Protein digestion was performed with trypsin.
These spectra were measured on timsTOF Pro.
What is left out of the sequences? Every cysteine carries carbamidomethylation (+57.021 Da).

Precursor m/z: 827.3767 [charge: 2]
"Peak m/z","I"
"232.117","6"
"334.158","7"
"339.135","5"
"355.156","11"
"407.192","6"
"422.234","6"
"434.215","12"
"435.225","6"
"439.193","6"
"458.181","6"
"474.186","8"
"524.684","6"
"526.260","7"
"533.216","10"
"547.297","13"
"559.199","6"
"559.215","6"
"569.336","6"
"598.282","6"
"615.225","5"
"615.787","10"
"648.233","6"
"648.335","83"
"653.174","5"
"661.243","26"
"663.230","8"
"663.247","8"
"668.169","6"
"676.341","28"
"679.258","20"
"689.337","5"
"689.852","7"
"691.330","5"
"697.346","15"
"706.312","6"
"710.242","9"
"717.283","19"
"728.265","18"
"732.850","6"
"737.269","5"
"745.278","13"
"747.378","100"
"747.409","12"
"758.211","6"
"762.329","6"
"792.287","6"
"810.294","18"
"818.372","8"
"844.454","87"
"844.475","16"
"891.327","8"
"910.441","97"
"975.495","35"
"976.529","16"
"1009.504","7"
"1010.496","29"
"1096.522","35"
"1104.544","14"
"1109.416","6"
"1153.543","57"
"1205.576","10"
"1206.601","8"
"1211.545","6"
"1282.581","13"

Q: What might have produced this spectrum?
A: DGEFTEMPVPEQFK - 99%

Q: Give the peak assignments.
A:
422.234: y3
648.335: y5
661.243: b6-H2O
679.258: b6
732.850: y12-NH3²⁺
747.409: y6
792.287: b7-H2O
810.294: b7
818.372: parent-H2O²⁺
844.454: y7
975.495: y8
1104.544: y9
1205.576: y10
Looks chimeric with: NEEEGWYAELGAMR (2+), giving y4 434.215, y5 547.297, b5 559.199, y6 676.341, b6 745.278, y7 747.378, y8 910.441, y9 1096.522, y10 1153.543, y11 1282.581